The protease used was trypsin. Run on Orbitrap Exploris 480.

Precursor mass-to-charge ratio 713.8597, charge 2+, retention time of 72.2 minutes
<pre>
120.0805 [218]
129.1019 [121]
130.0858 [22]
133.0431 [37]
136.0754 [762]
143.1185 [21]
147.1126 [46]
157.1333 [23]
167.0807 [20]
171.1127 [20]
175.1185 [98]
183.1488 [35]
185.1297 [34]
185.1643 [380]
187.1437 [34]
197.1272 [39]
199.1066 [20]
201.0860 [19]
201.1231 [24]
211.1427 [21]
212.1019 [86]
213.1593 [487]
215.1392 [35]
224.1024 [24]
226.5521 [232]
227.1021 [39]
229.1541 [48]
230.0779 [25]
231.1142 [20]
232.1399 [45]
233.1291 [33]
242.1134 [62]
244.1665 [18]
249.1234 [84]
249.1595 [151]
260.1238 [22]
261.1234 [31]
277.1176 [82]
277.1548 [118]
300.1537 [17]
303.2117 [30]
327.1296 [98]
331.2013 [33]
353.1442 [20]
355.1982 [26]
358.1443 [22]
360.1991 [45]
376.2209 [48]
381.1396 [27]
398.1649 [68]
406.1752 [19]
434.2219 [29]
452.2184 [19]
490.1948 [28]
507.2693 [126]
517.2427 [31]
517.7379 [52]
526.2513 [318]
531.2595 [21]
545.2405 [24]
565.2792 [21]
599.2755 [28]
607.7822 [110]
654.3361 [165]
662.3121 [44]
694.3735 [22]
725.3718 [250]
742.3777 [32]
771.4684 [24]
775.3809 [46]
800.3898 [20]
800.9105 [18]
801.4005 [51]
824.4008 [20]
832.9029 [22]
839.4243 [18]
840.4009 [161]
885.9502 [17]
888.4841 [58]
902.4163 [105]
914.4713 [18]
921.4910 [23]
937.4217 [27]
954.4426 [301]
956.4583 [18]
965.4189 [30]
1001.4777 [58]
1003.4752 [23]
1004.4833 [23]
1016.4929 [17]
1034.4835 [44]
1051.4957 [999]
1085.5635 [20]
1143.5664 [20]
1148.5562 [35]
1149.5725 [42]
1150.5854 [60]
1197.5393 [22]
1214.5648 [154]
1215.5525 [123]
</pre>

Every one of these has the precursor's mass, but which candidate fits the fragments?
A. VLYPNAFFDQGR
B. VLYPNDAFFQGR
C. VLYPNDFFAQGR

Best fit: B

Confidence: very high
Peak annotations: y9 (1051.50), immonium Y (136.08), b2 (213.16), a2 (185.16), y9++ (526.25), y8 (954.44), y6 (725.37), immonium F (120.08), y5 (654.34), y7 (840.40), y10 (1214.56), LY-CO internal (249.16), y4 (507.27), LY internal (277.15), y10++ (607.78), y1 (175.12), PND internal (327.13), PN internal (212.10), PNDA internal (398.16), y9-NH3++ (517.74), b3 (376.22), y3 (360.20), y2 (232.14), YP-CO internal (233.13), YP internal (261.12), y9-H2O++ (517.24), y10-NH3++ (599.28), YPND internal (490.19), y8-NH3 (937.42), ND internal (230.08), y10-NH3 (1197.54)